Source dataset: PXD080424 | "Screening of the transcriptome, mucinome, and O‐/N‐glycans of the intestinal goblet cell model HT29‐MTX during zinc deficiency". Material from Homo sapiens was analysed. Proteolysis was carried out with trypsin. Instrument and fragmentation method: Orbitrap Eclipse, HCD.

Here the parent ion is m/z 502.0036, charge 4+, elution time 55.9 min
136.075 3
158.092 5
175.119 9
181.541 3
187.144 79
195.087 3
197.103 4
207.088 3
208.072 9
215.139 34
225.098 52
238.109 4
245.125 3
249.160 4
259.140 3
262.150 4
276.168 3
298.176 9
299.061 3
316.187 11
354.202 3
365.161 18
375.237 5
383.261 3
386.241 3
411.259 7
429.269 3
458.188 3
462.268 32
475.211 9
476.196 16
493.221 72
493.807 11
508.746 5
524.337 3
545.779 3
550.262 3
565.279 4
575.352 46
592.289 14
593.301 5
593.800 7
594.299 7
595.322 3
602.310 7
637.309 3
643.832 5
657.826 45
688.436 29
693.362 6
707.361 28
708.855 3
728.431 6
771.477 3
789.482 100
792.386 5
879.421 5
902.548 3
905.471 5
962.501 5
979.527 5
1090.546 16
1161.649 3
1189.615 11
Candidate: SHPEVSIEHLGQVVQCSR (prob. 0.99)
Elemental formula: C84H137N27O28S | Monoisotopic mass: 2003.9847 Da | Precursor error: +0.3 ppm | Explained intensity: 38% | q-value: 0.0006 | Precursor neutral mass: 2003.985 Da | Stretches of unproven order: S1-H2, P3-V5, S6-E8
Fragment ions: y1-NH3 at 158.092 | y1 at 175.119 | a2 at 197.103 | b2-H2O at 207.088 | b2 at 225.098 | y4-H2O++ at 238.109 | y2-NH3 at 245.125 | y2 at 262.150 | y3 at 365.161 | y4-H2O at 475.211 | y4-NH3 at 476.196 | y4 at 493.221 | b9++ at 508.746 | b5 at 550.262 | b10++ at 565.279 | y5 at 592.289 | b11++ at 593.800 | y16+++ at 594.299 | b12++ at 657.826 | b13++ at 707.361 | b8 at 879.421